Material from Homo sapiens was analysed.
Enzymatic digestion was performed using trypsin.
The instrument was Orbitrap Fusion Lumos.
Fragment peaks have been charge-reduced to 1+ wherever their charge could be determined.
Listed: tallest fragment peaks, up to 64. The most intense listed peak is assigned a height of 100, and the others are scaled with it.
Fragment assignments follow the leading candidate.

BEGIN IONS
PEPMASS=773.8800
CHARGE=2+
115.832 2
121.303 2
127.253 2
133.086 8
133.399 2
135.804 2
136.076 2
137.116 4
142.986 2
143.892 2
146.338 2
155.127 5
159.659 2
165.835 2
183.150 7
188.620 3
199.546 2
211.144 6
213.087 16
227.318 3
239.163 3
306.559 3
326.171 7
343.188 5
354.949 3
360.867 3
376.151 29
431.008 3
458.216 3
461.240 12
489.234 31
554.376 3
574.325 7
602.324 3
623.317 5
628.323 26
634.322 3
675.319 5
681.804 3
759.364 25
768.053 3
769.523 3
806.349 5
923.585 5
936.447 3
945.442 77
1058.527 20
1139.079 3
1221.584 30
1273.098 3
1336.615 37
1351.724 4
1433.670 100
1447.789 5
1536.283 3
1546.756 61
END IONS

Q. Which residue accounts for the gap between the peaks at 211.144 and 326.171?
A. The match is aspartate (D): gap 115.027, residue mass 115.027.

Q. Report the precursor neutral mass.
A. 1545.745 Da, obtained as 2 × (m/z − 1.00728).

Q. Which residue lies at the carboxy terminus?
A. Residue: lysine (K).

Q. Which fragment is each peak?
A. 155.127 -> y1 +K(+8); 343.188 -> y3 +GM; 458.216 -> y4 +D; 628.323 -> y6 +GL; 759.364 -> y7 +M; 945.442 -> y8 +W; 1058.527 -> y9 +L; 1221.584 -> y10 +Y; 1336.615 -> y11 +D; 1433.670 -> y12 +P; 211.144 -> b2 +IP; 326.171 -> b3 +D; 489.234 -> b4 +Y; 602.324 -> b5 +L; 137.116 -> y1-H2O; 183.150 -> a2; 461.240 -> a4; 574.325 -> a5; 1546.756 -> precursor; 213.087 -> internal-PD; 376.151 -> internal-PDY; 675.319 -> internal-PDYLW; 806.349 -> internal-PDYLWM; 136.076 -> immonium Y

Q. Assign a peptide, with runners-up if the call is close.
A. IPDYLWMGLDGMK(+8) (0.99)

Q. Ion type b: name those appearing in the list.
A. b2, b3, b4 and b5.

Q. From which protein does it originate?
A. Lanosterol synthase (LSS, P48449), residues 365 to 377.

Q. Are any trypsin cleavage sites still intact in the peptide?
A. Count: 0.